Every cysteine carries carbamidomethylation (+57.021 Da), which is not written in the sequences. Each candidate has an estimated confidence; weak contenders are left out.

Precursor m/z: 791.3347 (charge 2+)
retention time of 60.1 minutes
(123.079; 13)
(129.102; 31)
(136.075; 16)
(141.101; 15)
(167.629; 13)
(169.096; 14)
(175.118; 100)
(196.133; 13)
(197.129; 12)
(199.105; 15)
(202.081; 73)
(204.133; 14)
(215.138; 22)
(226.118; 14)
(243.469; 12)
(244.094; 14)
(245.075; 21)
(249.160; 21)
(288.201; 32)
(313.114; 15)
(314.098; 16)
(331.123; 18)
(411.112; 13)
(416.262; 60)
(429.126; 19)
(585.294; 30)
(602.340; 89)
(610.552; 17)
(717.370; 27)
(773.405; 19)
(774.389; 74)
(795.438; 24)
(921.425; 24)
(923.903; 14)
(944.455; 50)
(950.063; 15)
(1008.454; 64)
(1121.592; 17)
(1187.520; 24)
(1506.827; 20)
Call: SNEDQSM(ox)GN(deam)WQIR (98%)
Theoretical neutral mass: 1580.6525 Da
Precursor mass error: +1.5 ppm
Matched intensity: 63%
Backbone bonds with an ion: 10 of 12
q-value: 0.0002
Protein's organism: Mus musculus
Measured neutral mass: 1580.655 Da
Peak annotations:
175.12 y1+
288.20 y2+
416.26 y3+
602.34 y4+
717.37 y5+
774.39 y6+
921.43 y7+
1008.45 y8+
202.08 b2+
331.12 b3+
944.46 y8-CH4SO+
313.11 b3-H2O+
314.10 b3-NH3+
429.13 b4-NH3+
244.09 internal-NE
245.08 internal-ED

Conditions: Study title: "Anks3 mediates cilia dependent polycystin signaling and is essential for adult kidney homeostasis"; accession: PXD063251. The sample was taken from Mus musculus. Experimental condition: strain: Pkd1 flox/flox; Pax8rtTA; TetOCre; material: primary kidney cell culture; extract: anti-Anks3 immunoprecipitate, 75 kDa gel band. The sample was digested using trypsin. Data were collected on Q Exactive Plus.